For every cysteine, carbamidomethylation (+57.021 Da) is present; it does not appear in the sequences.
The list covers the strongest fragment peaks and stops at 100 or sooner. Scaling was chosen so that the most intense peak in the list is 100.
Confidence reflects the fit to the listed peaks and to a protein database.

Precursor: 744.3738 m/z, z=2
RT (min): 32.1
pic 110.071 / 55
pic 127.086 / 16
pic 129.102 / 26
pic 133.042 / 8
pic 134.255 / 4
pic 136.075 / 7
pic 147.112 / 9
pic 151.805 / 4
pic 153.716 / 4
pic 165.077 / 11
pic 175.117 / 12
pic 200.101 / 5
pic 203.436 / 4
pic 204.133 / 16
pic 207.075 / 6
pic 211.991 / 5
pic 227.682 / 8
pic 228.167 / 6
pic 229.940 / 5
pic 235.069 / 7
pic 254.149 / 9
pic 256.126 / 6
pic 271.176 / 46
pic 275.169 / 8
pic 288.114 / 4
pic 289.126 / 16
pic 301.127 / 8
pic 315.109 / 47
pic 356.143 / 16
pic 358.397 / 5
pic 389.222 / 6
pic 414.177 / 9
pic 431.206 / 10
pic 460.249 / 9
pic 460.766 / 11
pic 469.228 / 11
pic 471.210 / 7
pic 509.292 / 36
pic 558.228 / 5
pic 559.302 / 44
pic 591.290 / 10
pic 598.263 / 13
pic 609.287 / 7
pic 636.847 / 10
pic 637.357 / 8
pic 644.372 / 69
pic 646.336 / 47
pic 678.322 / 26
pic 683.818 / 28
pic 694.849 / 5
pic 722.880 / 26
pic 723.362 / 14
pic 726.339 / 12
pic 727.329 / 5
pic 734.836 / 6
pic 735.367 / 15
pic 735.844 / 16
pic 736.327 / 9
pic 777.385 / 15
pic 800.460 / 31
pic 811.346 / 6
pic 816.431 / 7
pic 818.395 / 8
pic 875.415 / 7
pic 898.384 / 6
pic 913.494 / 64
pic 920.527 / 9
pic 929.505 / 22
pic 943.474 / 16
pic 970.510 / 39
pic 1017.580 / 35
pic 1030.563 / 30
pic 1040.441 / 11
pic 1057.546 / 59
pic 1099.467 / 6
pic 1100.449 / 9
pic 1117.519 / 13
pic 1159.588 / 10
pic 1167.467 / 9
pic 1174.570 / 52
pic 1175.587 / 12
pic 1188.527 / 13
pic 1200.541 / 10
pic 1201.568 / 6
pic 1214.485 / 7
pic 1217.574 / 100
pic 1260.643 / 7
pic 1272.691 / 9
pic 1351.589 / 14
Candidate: VK[+43.0058]CSGPGLSPGMVR
Match confidence: 90%
Theoretical neutral mass: 1486.7385 Da
Share of listed intensity explained: 33%
Backbone bonds with an ion: 9 of 13
Measured neutral mass: 1486.733 Da
Fragment assignments: 175.117 (y1 +R) | 559.302 (y5) | 646.336 (y6 +S) | 816.431 (y8 +GL) | 913.494 (y9 +P) | 970.510 (y10 +G) | 1057.546 (y11 +S) | 1217.574 (y12 +C) | 609.287 (y12++) | 694.849 (y13++ +K[+43.0058]) | 271.176 (b2 +VK[+43.0058]) | 431.206 (b3 +C) | 1200.541 (y12-NH3) | 254.149 (b2-NH3) | 414.177 (b3-NH3) | 558.228 (b5-NH3) | 735.367 (prec-H2O++) | 133.042 (Imm-C(cam))

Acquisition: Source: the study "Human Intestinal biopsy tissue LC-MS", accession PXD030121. The sample analysed here came from Homo sapiens. Sample conditions: material: colon biopsy tissue; clinical group: severe ulcerative colitis; treatment: none (no infliximab history). Cleavage enzyme: trypsin. Recorded with HCD fragmentation (instrument: Orbitrap Exploris 480).